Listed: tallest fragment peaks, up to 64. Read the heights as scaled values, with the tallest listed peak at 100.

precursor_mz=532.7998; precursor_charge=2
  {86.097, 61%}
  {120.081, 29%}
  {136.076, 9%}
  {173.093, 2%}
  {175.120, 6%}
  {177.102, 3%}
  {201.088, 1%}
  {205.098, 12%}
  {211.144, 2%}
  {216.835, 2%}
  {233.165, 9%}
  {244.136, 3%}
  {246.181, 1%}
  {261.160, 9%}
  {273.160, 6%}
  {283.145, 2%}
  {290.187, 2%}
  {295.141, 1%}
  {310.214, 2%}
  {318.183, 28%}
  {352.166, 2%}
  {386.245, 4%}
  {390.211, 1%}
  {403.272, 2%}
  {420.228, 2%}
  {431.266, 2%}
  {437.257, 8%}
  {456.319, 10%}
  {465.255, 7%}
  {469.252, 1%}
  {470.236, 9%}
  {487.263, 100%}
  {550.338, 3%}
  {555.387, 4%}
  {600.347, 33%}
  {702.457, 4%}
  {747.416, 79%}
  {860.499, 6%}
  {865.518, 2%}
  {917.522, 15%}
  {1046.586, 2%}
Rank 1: FGIFIPSQR
Confidence: 99%
Modified residues: none
Elemental formula: C51H77N13O12
Error: +3.4 ppm
Matched intensity: 88%
Backbone bonds with an ion: 7 of 8
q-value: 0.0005
Taxon: Homo sapiens
Stretches of unproven order: S7-Q8
Ions assigned: [(86.097, "imm. L/I"), (120.081, "imm. F"), (175.120, "y1"), (177.102, "a2"), (205.098, "b2"), (211.144, "IP internal"), (233.165, "IF-CO internal"), (244.136, "y4++"), (261.160, "IF internal"), (290.187, "a3"), (318.183, "b3"), (390.211, "y3"), (431.266, "GIFI internal"), (437.257, "a4"), (465.255, "b4"), (469.252, "y4-H2O"), (470.236, "y4-NH3"), (487.263, "y4"), (600.347, "y5"), (747.416, "y6"), (860.499, "y7"), (917.522, "y8")]
Probable second peptide in the scan: EAYFVPLVK, 2+, precursor 533.30. Ions: b2 201.088, y2 246.181, y4 456.319, y5 555.387, y6 702.457, y7 865.518

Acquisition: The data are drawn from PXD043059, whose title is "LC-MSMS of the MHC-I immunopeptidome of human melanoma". Sample species: Homo sapiens. Experimental condition: extract: MHC class I immunoprecipitated peptides. Digestion protocol: none (no protease). Instrument = orbitrap.